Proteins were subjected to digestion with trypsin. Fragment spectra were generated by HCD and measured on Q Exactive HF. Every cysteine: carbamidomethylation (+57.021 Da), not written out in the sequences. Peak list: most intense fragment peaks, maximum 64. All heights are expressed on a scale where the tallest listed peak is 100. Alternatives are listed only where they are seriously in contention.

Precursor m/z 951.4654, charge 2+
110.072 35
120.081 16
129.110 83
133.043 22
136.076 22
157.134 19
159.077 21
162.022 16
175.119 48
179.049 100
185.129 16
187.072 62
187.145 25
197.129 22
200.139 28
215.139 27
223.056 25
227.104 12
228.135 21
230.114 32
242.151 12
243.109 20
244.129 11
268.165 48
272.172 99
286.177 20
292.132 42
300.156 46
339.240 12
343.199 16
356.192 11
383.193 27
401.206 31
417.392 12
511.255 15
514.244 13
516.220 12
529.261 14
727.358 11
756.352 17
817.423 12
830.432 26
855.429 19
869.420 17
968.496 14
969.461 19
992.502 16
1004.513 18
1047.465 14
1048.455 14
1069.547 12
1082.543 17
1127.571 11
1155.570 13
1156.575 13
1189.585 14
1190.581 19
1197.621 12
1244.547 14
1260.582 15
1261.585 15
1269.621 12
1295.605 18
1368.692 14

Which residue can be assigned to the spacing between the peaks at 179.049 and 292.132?
The spacing comes out at 113.083. That corresponds to leucine or isoleucine (L/I), residue mass 113.084.

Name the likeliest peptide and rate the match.
DALTQINVHYGGVQNLC (prob. 99%)

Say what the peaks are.
179.05 y1; 292.13 y2; 1047.47 y9; 1260.58 y11; 187.07 b2; 300.16 b3; 401.21 b4; 529.26 b5; 1155.57 b10; 1269.62 b12; 1368.69 b13; 516.22 y4-H2O; 383.19 b4-H2O; 511.26 b5-H2O; 159.08 a2; 268.17 internal ALT-H2O; 286.18 internal ALT; 343.20 internal LTQ; 356.19 internal QIN; 514.24 internal NVHY; 110.07 Imm-H; 133.04 Imm-C(cam); 136.08 Imm-Y; 1156.58 b10+i; 1261.59 y11+i

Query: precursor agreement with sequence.
Compared with the calculated m/z (951.4623), the error amounts to +3.2 ppm.